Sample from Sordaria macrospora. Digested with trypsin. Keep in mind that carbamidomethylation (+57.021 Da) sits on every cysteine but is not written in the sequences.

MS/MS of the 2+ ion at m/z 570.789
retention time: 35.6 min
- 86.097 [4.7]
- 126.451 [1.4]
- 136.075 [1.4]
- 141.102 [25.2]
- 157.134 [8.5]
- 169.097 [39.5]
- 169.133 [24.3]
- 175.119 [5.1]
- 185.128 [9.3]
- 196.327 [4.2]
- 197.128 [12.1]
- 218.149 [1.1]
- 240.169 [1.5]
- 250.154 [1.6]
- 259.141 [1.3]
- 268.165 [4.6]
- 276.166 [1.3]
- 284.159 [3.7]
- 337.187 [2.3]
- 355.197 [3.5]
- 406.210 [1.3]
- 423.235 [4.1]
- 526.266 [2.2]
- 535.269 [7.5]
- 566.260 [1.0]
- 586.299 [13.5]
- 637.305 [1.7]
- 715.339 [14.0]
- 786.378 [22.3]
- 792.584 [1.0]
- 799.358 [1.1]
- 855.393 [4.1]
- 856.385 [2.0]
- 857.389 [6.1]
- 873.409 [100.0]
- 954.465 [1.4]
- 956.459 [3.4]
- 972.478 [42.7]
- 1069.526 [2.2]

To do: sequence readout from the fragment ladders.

Precursor at m/z 570.789 and 2+, hence neutral mass 1139.563 Da.

y series from the C-terminal end, starting value H2O + H+ (19.018):
y1 175.119: +156.101 = R
y2 276.166: +101.047 = T
y3 423.235: +147.069 = F
y4 586.299: +163.064 = Y
y5 715.339: +129.040 = E
y6 786.378: +71.039 = A
y7 873.409: +87.031 = S
y8 972.478: +99.069 = V
y9 1069.526: +97.048 = P
From the last y ion to the whole peptide (MH+): 71.04 = A

b series | from N-terminus | start H+ (1.007):
b2 169.097: +168.090 = possibly A + P
b3 268.165: +99.068 = V
b4 355.197: +87.032 = S

APVSAEYFTR matches; calculated mass 1139.561 Da.

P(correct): 99%
Assignments: 175.119 y1, 276.166 y2, 423.235 y3, 586.299 y4, 715.339 y5, 786.378 y6, 873.409 y7, 972.478 y8, 1069.526 y9, 535.269 y9++, 169.097 b2, 268.165 b3, 355.197 b4, 259.141 y2-NH3, 406.210 y3-NH3, 855.393 y7-H2O, 856.385 y7-NH3, 954.465 y8-H2O, 526.266 y9-H2O++, 250.154 b3-H2O, 337.187 b4-H2O, 141.102 a2, 240.169 a3, 169.133 int PV-CO, 197.128 int PV, 284.159 int PVS, 136.075 Y immonium